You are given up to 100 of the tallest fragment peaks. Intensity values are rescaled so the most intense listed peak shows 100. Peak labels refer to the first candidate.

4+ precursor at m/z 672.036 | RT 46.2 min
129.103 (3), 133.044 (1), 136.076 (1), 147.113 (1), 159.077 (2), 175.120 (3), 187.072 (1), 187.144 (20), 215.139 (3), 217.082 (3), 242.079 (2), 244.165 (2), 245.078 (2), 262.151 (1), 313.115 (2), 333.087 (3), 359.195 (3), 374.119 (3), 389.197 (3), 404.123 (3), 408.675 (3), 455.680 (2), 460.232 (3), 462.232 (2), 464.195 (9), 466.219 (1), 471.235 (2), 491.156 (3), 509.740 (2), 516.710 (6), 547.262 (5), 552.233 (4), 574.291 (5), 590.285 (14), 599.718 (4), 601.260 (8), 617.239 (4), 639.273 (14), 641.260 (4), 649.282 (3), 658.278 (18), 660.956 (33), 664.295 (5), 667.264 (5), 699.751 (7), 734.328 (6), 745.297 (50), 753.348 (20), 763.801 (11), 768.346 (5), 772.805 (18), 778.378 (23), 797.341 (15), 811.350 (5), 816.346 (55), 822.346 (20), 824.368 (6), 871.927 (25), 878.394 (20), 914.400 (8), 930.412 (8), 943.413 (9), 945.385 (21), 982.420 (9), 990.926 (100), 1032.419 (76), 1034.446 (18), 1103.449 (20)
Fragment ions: 133.044 (immonium C(cam)); 159.077 (int AS); 175.120 (y1); 187.144 (a2); 215.139 (b2); 217.082 (int SE); 333.087 (int DGC[+57.0215]); 389.197 (int PGPH); 404.123 (int DGC[+57.0215]A); 408.675 (y7^2); 460.232 (int PGPHA); 464.195 (y3); 516.710 (y9^2); 547.262 (int PGPHAS); 552.233 (y10^2); 601.260 (y4); 658.278 (y5); 660.956 (y19^3); 745.297 (y6); 816.346 (y7); 945.385 (y8); 982.420 (y19-NH3^2); 990.926 (y19^2); 1032.419 (y9); 1034.446 (y20^2); 1103.449 (y10)
Peptide: TLDGC[+57.0215]ASPGPHASTETASEASGHC[+57.0215]ER - 99%
Mods: carbamidomethylation on C5 and carbamidomethylation on C24 | Theoretical neutral mass: 2684.1191 Da | Share of listed intensity explained: 62% | From protein: Histone deacetylase HDAC5 (TGRH88_036800, A0A7J6K8X3) | Protein's organism: Toxoplasma gondii | Residues whose order the peaks leave open: T1-L2, D3-A6, P8-T16, C24-E25

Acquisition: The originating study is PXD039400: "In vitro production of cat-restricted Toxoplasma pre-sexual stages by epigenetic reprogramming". The study covers Homo sapiens and Toxoplasma gondii RH. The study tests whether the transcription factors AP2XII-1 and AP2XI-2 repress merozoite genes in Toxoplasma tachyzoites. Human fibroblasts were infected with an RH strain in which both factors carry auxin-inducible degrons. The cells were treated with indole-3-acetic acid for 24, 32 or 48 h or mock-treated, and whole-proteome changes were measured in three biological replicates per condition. The sample: strain: RH AP2XII-1 mAID / AP2XI-2 mAID; material: infected human foreskin fibroblast cells; genotype: AP2XII-1 and AP2XI-2 conditional double knockdown (auxin-inducible degron); treatment: indole-3-acetic acid (AP2 depletion); time: 48 h; medium: DMEM with 10% fetal bovine serum. Digestion protease: trypsin. The mass spectrometer was Q Exactive HF.